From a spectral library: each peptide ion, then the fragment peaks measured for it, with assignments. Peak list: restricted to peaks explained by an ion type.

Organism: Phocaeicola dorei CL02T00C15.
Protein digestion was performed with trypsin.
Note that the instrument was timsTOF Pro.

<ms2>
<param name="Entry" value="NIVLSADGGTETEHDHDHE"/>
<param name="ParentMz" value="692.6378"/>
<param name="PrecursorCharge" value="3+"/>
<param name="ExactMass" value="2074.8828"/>
<masses>200.141 228.135 327.203 400.148 537.210 652.229 682.259 686.967 730.779 739.771 775.294 775.796 818.812 866.344 875.352 915.875 924.885 925.386 1019.375 1020.382</masses>
<heights>32 101 160 45 83 91 286 32 34 85 137 155 497 118 580 112 809 999 38 45</heights>
<ion>"a2" "b2" "b3" "y3" "y4" "y5" "y12(2+)" "prec-NH3(3+)" "y13-H2O(2+)" "y13(2+)" "y14(2+)" "y14(2+) M+1" "y15(2+)" "y16-H2O(2+)" "y16(2+)" "y17-H2O(2+)" "y17(2+)" "y17(2+) M+1" "y8" "y8 M+1"</ion>
</ms2>
Match confidence: very strong